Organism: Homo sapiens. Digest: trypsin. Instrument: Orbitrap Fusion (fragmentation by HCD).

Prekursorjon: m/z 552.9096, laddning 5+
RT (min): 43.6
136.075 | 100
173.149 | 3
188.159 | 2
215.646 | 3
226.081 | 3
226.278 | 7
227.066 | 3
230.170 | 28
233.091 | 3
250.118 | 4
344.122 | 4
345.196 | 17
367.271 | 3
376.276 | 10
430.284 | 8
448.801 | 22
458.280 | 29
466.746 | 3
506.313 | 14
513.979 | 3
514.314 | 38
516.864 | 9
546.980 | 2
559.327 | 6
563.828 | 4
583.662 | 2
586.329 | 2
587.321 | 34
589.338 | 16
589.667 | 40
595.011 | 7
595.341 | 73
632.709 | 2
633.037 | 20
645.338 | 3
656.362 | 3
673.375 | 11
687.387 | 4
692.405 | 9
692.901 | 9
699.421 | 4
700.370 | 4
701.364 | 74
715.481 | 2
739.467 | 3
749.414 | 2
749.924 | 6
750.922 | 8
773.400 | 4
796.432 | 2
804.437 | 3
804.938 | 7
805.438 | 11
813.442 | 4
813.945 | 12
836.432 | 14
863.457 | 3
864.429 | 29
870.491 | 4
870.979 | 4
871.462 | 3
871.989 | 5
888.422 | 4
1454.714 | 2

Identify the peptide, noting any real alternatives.
[TMT6plex]-DIENYIQDGK[TMT6plex]DDYK[TMT6plex]K[TMT6plex], probability 0.99

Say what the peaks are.
376.276 is y1, 367.271 is y2^2+, 448.801 is y3^2+, 506.313 is y4^2+, 563.828 is y5^2+, 514.314 is y7^3+, 595.341 is y9^3+, 633.037 is y10^3+, 687.387 is y11^3+, 345.196 is b1, 458.280 is b2, 587.321 is b3, 701.364 is b4, 864.429 is b5, 430.284 is a2, 559.327 is a3, 673.375 is a4, 836.432 is a5, 645.338 is int(DGK[TMT6plex]D), 136.075 is immonium Y, 230.170 is cleaved tag